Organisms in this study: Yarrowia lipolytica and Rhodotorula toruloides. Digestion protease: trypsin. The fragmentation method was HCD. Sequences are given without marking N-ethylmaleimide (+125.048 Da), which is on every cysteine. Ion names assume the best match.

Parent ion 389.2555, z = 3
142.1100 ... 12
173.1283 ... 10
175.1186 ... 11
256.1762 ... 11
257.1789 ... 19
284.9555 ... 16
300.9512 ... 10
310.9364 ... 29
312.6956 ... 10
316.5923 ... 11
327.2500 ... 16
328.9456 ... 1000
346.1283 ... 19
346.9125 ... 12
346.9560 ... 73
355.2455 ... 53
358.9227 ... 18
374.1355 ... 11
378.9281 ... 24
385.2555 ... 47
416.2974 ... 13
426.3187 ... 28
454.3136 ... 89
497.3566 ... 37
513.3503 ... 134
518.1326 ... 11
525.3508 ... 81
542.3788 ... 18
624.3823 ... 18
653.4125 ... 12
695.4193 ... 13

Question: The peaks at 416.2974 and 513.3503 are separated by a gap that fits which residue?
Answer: The distance between the peaks is 97.0529, which fits the residue mass of proline (P), 97.0528.

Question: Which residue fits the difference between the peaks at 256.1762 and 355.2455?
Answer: For a gap of 99.0693, the match is valine (V), with residue mass 99.0684.

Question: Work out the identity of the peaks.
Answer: 256.1762 b2 | 257.1789 y4^2 | 312.6956 y5-17^2 | 327.2500 a3 | 355.2455 b3 | 416.2974 y3 | 426.3187 a4 | 454.3136 b4 | 497.3566 a5 | 513.3503 y4 | 525.3508 b5 | 624.3823 y5-17 | 653.4125 b6 | 695.4193 y6-17

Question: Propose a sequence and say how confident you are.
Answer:
1. RVVVAQPIRK [near certain]

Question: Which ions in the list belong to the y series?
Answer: y3 and y4.